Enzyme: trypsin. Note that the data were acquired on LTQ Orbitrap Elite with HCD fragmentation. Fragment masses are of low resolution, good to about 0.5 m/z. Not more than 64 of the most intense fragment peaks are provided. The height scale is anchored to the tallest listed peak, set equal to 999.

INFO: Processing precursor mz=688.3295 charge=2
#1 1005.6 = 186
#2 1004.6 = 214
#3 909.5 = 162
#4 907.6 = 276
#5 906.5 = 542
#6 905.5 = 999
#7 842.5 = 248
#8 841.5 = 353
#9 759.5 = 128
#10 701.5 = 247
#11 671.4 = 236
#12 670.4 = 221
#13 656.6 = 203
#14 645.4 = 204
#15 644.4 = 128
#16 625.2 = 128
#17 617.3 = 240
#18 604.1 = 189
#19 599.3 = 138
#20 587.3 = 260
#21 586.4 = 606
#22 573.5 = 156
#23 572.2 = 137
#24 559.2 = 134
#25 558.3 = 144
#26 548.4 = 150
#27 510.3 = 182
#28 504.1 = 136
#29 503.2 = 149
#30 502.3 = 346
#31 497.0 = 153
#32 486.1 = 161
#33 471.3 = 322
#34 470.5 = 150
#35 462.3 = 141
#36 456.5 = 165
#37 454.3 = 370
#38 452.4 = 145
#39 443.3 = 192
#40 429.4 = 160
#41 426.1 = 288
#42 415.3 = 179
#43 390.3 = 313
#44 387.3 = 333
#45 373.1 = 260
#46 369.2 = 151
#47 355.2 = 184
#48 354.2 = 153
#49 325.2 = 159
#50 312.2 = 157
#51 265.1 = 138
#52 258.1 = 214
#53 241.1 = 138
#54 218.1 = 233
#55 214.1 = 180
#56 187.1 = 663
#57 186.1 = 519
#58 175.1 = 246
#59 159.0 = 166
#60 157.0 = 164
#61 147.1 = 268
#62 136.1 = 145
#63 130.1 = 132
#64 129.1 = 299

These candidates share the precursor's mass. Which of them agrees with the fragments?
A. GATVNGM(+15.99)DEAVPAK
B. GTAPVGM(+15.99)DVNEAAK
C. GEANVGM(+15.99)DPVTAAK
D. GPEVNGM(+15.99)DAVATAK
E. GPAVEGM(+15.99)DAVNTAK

Answer: C
Match counts for b and y ions: 5 for A, 5 for B, 11 for C, 5 for D and 4 for E.

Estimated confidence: confident
Marked peaks: y1-H2O at 129.1; y1 at 147.1; a2 at 159.0; b2 at 187.1; y2 at 218.1; b3 at 258.1; b4-H2O at 354.2; b4-NH3 at 355.2; y4 at 390.3; a5 at 443.3; b5-NH3 at 454.3; b5 at 471.3; b6-H2O at 510.3; y6 at 586.4; y6 13C at 587.3; y7 at 701.5; y9 at 905.5; y9 13C at 906.5; y10 at 1004.6